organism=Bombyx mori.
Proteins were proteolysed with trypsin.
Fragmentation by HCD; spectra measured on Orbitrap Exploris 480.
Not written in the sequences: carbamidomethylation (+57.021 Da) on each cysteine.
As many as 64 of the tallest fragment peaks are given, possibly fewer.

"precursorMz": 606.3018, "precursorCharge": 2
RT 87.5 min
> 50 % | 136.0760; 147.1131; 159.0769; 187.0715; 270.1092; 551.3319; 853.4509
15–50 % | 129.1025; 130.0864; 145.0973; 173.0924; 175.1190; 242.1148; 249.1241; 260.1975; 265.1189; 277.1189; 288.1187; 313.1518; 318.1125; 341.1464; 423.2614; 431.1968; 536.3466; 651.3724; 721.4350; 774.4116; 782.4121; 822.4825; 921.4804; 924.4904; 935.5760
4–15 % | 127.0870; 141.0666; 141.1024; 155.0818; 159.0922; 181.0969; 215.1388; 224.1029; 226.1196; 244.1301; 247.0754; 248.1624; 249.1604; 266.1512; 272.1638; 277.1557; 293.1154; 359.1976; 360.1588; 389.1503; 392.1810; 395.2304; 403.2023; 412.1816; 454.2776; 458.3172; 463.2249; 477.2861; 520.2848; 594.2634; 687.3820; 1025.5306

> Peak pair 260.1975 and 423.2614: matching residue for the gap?
The interval measures 163.0639 and matches tyrosine (Y), residue mass 163.0633.

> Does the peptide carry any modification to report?
The answer is no.

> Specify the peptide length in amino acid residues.
A total of 11 residues.

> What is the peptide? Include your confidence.
DATAAMDLYLK
Assignment confidence: firm

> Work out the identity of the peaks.
y(1) +K 147.1131 | y(2) +L 260.1975 | y(3) +Y 423.2614 | y(4) +L 536.3466 | y(5) +D 651.3724 | y(6) +M 782.4121 | y(7) +A 853.4509 | y(8) +A 924.4904 | y(9) +T 1025.5306 | b(2) +DA 187.0715 | b(3) +T 288.1187 | y(1)-H2O 129.1025 | y(1)-NH3 130.0864 | b(3)-H2O 270.1092 | b(4)-H2O 341.1464 | b(5)-H2O 412.1816 | a(2) 159.0769 | int AT-CO 145.0973 | int AT-H2O 155.0818 | int AT 173.0924 | int ATA-H2O 226.1196 | int ATA 244.1301 | int MD 247.0754 | int LY-CO 249.1604 | int LY 277.1557 | int AMD 318.1125 | int MDL 360.1588 | int AAMD 389.1503 | int DLY 392.1810 | int AMDL 431.1968 | imm. Y 136.0760

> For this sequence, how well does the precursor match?
Calculation gives m/z 606.3025, hence an error of -1.1 ppm.

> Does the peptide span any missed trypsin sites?
Missed cleavages: none.

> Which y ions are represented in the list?
y1, y2, y3, y4, y5, y6, y7, y8 and y9.

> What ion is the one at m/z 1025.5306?
What appears at m/z 1025.5306 is y(9), namely the last 9 residues (TAAMDLYLK), charge 1+.